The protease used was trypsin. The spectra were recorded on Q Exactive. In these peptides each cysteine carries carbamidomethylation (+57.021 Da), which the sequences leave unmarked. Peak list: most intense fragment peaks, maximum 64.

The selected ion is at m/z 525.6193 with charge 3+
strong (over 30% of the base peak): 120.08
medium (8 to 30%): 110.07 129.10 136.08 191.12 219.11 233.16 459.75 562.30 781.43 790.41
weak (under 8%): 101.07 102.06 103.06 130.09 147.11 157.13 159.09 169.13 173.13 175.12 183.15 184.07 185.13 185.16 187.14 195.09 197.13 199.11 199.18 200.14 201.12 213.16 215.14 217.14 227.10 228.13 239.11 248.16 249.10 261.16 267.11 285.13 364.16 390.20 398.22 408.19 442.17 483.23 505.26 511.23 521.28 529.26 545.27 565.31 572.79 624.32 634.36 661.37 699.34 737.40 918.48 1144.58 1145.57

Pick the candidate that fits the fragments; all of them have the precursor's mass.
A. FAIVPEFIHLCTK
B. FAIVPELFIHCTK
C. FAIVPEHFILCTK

C fits best. For the b and y ions, the match counts are 9 for A, 8 for B and 11 for C.

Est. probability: 0.99
Fragment ions: y1+ 147.11 | y2+ 248.16 | y3+ 408.19 | y4+ 521.28 | y5+ 634.36 | y6+ 781.43 | y7+ 918.48 | y7++ 459.75 | y9+ 1144.58 | y9++ 572.79 | b2+ 219.11 | y1-H2O+ 129.10 | y1-NH3+ 130.09 | a2+ 191.12 | int(AI-CO) 157.13 | int(VP-CO) 169.13 | int(AI) 185.13 | int(IV-CO) 185.16 | int(VP) 197.13 | int(PE-CO) 199.11 | int(IV) 213.16 | int(PE) 227.10 | int(FI-CO) 233.16 | int(EH-CO) 239.11 | int(EH-H2O) 249.10 | int(FI) 261.16 | int(EH) 267.11 | int(HF) 285.13 | int(PEH) 364.16 | int(HFI) 398.22 | int(PEHF) 511.23 | int(PEHFI) 624.32 | immonium E 102.06 | immonium H 110.07 | immonium F 120.08